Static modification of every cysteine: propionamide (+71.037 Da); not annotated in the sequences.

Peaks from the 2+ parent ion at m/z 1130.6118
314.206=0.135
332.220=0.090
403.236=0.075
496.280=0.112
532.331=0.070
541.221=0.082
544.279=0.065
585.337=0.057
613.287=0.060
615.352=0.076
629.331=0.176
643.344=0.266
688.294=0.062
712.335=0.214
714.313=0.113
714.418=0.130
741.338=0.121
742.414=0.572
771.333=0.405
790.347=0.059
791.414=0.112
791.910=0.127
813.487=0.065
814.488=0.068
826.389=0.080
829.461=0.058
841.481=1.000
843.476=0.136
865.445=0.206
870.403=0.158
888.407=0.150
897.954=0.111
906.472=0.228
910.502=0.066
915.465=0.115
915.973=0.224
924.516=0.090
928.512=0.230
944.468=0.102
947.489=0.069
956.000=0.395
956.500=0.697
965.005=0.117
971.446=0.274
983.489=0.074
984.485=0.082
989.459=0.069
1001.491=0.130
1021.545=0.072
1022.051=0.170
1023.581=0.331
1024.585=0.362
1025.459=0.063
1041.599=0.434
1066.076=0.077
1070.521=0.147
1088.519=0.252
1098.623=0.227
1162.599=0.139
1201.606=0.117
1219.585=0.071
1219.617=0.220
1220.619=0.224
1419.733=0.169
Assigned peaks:
- b8, 841.481
- b7, 742.414
- b10, 1041.599
- b10-H2O isotope, 1024.585
- b10-H2O, 1023.581
- b9, 928.512
- b11, 1098.623
- y11 isotope, 1220.619
- y11, 1219.617
- b6, 629.331
- y13, 1419.733
- y10, 1162.599
- y3-H2O, 314.206
- a7, 714.418
- y11-H2O, 1201.606
- y3, 332.220
- b4, 403.236
- y5, 532.331
- a8 isotope, 814.488
- b9-H2O, 910.502
- a8, 813.487
First choice: VVFGPELVSLGPEEQFTVLSL (prob. 0.90)
Molecular formula: C106H166N22O32
Calculated mass: 2259.2039 Da
Precursor error: +2.3 ppm
Bond coverage: 9 of 20
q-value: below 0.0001
Protein match: Major vault protein (MVP, Q14764)
Position in protein: 480-500
Protein's organism: Homo sapiens
Termini: one end was not made by the enzyme
Residues whose order the peaks leave open: V1-G4, P5-E6, P12-F16, T17-V18, L19-L21

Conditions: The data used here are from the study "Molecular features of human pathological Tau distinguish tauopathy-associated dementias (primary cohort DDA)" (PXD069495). Origin (species): Homo sapiens. Experimental condition: material: cerebral cortex; clinical group: chronic traumatic encephalopathy; extract: sarkosyl-insoluble fraction. The proteins were cleaved with trypsin. Source instrument: timsTOF Pro.